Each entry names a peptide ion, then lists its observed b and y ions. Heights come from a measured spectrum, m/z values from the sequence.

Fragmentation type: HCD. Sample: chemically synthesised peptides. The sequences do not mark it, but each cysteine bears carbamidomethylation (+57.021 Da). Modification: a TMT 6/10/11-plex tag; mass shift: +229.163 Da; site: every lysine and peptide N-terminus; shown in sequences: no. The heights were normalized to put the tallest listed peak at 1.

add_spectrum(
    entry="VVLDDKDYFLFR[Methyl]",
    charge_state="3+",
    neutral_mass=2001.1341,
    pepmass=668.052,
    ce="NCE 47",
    peaks=[
    (189.135, 1.00, "y1"),
    (329.239, 0.92, "b1"),
    (336.203, 0.12, "y2"),
    (428.307, 0.52, "b2"),
    (449.287, 0.06, "y3"),
    (541.391, 0.13, "b3"),
    (564.855, 0.03, "b6(2+)"),
    (596.355, 0.08, "y4"),
    (616.355, 0.07, "y7(2+)"),
    (622.369, 0.56, "b7(2+)"),
    (656.418, 0.23, "b4"),
    (673.869, 0.02, "y8(2+)"),
    (703.900, 0.09, "b8(2+)"),
    (759.419, 0.35, "y5"),
    (771.445, 0.18, "b5"),
    (777.434, 0.03, "b9(2+)"),
    (874.446, 0.05, "y6")
]
)

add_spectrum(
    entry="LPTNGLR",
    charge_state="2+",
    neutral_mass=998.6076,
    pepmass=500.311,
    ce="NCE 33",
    peaks=[
    (175.119, 0.56, "y1"),
    (288.203, 0.02, "y2"),
    (329.188, 0.03, "y6(2+)"),
    (343.254, 0.85, "b1"),
    (345.224, 0.04, "y3"),
    (440.307, 0.01, "b2"),
    (459.267, 0.02, "y4"),
    (541.355, 0.09, "b3"),
    (560.315, 0.02, "y5"),
    (655.398, 0.07, "b4"),
    (657.368, 1.00, "y6"),
    (712.419, 0.29, "b5"),
    (825.503, 0.14, "b6")
]
)

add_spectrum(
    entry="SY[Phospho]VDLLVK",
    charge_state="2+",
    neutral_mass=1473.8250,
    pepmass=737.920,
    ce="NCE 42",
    peaks=[
    (317.202, 0.31, "b1"),
    (376.276, 1.00, "y1"),
    (475.344, 0.42, "y2"),
    (560.232, 0.16, "b2"),
    (588.428, 0.22, "y3"),
    (659.300, 0.11, "b3"),
    (701.512, 0.25, "y4"),
    (774.327, 0.79, "b4"),
    (816.539, 0.10, "y5"),
    (887.411, 0.31, "b5"),
    (915.608, 0.04, "y6"),
    (1000.495, 0.21, "b6"),
    (1099.564, 0.09, "b7"),
    (1158.637, 0.01, "y7")
]
)

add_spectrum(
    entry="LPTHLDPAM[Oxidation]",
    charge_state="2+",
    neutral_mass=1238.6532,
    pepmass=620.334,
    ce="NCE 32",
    peaks=[
    (166.053, 0.17, "y1"),
    (237.090, 0.12, "y2"),
    (334.143, 0.58, "y3"),
    (339.710, 0.20, "b4(2+)"),
    (343.254, 0.16, "b1"),
    (396.252, 0.07, "b5(2+)"),
    (440.307, 0.01, "b2"),
    (449.170, 0.13, "y4"),
    (453.766, 1.00, "b6(2+)"),
    (502.292, 0.16, "b7(2+)"),
    (537.811, 0.21, "b8(2+)"),
    (541.355, 0.16, "b3"),
    (562.254, 0.01, "y5"),
    (678.414, 0.30, "b4"),
    (699.313, 0.01, "y6"),
    (791.498, 0.20, "b5"),
    (897.413, 0.04, "y8"),
    (906.525, 0.92, "b6"),
    (1074.615, 0.02, "b8")
]
)

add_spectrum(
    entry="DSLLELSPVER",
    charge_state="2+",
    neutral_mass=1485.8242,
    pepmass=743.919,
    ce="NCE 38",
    peaks=[
    (175.119, 1.00, "y1"),
    (304.162, 0.08, "y2"),
    (345.197, 0.60, "b1"),
    (403.230, 0.02, "y3"),
    (432.229, 0.40, "b2"),
    (500.283, 0.26, "y4"),
    (545.313, 0.55, "b3"),
    (587.315, 0.20, "y5"),
    (658.397, 0.53, "b4"),
    (700.399, 0.43, "y6"),
    (787.440, 0.91, "b5"),
    (829.441, 0.21, "y7"),
    (900.524, 0.34, "b6"),
    (942.525, 0.22, "y8"),
    (987.556, 0.38, "b7"),
    (1055.609, 0.10, "y9"),
    (1084.609, 0.01, "b8"),
    (1142.642, 0.41, "y10"),
    (1183.677, 0.05, "b9"),
    (1312.720, 0.10, "b10")
]
)